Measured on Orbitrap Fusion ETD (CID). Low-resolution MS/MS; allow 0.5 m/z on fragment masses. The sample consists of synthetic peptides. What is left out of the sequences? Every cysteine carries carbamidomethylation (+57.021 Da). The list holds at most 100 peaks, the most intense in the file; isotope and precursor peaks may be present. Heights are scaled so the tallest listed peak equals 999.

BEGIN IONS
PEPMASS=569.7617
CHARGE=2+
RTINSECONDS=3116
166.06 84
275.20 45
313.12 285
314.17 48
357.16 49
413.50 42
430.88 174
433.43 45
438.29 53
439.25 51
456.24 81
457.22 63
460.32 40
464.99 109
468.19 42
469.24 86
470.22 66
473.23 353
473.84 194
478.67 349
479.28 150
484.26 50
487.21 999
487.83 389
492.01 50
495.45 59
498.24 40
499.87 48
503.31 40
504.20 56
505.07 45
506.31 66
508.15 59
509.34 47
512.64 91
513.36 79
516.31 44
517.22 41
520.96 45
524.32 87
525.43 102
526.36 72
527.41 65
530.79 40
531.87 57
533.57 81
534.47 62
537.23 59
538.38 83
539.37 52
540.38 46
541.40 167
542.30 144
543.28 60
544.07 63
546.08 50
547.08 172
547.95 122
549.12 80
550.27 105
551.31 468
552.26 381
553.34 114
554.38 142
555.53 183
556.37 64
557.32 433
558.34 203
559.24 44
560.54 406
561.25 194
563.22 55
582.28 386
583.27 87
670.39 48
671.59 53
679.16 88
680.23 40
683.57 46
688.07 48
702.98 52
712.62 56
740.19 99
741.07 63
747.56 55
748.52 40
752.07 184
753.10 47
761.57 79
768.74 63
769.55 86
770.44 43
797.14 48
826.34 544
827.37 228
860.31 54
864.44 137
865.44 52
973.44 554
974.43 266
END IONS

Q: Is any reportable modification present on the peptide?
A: Modifications to report: none.

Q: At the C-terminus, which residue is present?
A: Phenylalanine [F].

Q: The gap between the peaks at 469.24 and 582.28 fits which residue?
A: The separation is 113.04, consistent with leucine or isoleucine (L/I) at residue mass 113.08.

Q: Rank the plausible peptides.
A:
- NCGHIPFFF (prob. 99%)

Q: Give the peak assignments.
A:
166.06: y1
313.12: y2
460.32: y3
557.32: y4
670.39: y5
864.44: y7
512.64: y8^2
275.20: b2
469.24: b4
582.28: b5
679.16: b6
826.34: b7
973.44: b8
487.21: b8^2
560.54: precursor-H2O^2
558.34: y4 M+1
583.27: b5 M+1
680.23: b6 M+1
827.37: b7 M+1
865.44: y7 M+1
974.43: b8 M+1

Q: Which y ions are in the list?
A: y1, y2, y3, y4, y5, y7 and y8.

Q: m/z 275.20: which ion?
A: Ion b2 is the peak at m/z 275.20: the first 2 residues (NC), charge 1+.

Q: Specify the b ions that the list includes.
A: b2, b4, b5, b6, b7 and b8.